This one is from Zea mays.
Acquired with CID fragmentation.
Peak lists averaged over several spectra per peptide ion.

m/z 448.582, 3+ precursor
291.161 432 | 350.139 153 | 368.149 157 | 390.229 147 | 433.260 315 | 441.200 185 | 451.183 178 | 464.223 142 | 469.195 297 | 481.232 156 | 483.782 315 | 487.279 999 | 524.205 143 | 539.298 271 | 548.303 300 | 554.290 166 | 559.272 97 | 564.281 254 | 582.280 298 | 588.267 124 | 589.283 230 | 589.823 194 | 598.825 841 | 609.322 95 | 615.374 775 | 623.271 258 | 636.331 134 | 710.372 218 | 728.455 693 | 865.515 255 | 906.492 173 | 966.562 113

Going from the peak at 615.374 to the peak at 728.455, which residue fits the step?
The gap comes to 113.081. The residue that fits is leucine or isoleucine (L/I), residue mass 113.084.

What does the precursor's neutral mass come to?
Multiplying (m/z − 1.00728) by 3 gives a neutral mass of 1342.724 Da.

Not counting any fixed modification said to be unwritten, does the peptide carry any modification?
Negative.

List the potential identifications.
{"FTETHLKPVSGK": "99%"}

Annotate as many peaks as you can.
291.161 y3, 350.139 internal ETH-H2O, 368.149 internal ETH, 390.229 y4, 433.260 y8²⁺, 469.195 internal TETH, 481.232 internal ETHL, 483.782 y9²⁺, 487.279 y5, 539.298 y10-H2O²⁺, 548.303 y10²⁺, 589.823 y11-H2O²⁺, 598.825 y11²⁺, 615.374 y6, 728.455 y7, 865.515 y8, 966.562 y9

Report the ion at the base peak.
The ion at m/z 487.279 is y5, corresponding to the last 5 residues (PVSGK), charge 1+.

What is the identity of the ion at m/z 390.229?
Assignment for m/z 390.229: y4, i.e. the last 4 residues (VSGK), charge 1+.

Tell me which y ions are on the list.
y3, y4, y5, y6, y7, y8, y9, y10 and y11.